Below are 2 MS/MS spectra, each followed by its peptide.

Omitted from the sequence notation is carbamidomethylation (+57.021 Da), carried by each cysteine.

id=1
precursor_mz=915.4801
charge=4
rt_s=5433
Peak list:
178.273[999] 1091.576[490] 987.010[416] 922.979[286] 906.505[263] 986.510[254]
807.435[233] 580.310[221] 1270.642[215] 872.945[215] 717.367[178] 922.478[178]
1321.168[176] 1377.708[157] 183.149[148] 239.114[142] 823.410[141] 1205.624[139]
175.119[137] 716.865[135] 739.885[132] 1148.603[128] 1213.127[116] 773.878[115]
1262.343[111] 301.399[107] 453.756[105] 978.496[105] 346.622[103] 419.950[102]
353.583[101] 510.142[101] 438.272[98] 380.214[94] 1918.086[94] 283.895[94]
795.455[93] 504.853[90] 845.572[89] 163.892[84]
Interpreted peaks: 175.119 is y1 +R, 773.878 is y14 2+, 823.410 is y15 2+ +V, 872.945 is y16 2+ +V, 922.478 is y17 2+ +V, 986.510 is y18 2+ +Q, 1091.576 is y20 2+ +PI, 1148.603 is y21 2+ +N, 239.114 is b2 +HT, 580.310 is b5 +LDI, 807.435 is b7 +IN, 906.505 is b8 +V, 453.756 is b8 2+, 438.272 is internal PIQV, 922.979 is y17 2+ M+1, 987.010 is y18 2+ M+1
Putative peptide: HTLDIINVLTDQNPIQVVVDAITNTGPREDTTR (confidence 90%)
Precursor error: -1.3 ppm
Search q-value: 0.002
Protein's organism: Saccharomyces cerevisiae
Measured neutral mass: 3657.891 Da

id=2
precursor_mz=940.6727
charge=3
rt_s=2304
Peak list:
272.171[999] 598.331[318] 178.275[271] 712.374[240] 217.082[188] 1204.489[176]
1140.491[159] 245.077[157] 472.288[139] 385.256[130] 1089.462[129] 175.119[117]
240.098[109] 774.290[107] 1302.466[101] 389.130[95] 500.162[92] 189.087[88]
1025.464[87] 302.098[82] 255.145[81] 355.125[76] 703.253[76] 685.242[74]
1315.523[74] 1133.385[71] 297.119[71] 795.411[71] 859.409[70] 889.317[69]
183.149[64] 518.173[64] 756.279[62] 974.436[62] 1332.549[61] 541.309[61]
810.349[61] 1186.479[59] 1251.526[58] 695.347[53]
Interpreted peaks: 175.119 is y1 +R, 272.171 is y2 +P, 385.256 is y3 +L, 472.288 is y4 +S, 810.349 is y7 +NGS(ph), 1302.466 is y11, 217.082 is b2 +SE, 389.130 is b4 +GD, 518.173 is b5 +E, 703.253 is b7 +GQ, 774.290 is b8 +A, 889.317 is b9 +D, 1133.385 is b11 +ED, 255.145 is y2-NH3, 541.309 is y5-H3PO4, 598.331 is y6-H3PO4, 712.374 is y7-H3PO4, 859.409 is y8-H3PO4, 974.436 is y9-H3PO4, 1089.462 is y10-H3PO4, 1204.489 is y11-H3PO4, 1332.549 is y12-H3PO4, 500.162 is b5-H2O, 685.242 is b7-H2O, 756.279 is b8-H2O, 189.087 is a2, 245.077 is internal DE, 302.098 is internal EGD
Putative peptide: SEGDEGQADEDEQQDDDM(ox)NGS(ph)SLPR (confidence 95%)
Precursor error: -0.8 ppm
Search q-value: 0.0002
Protein's organism: Saccharomyces cerevisiae
Measured neutral mass: 2818.996 Da

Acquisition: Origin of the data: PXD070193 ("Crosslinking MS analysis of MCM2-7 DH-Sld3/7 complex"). Sample: Saccharomyces cerevisiae. The sample was digested using trypsin. The experiment used Orbitrap Fusion Lumos as its mass spectrometer.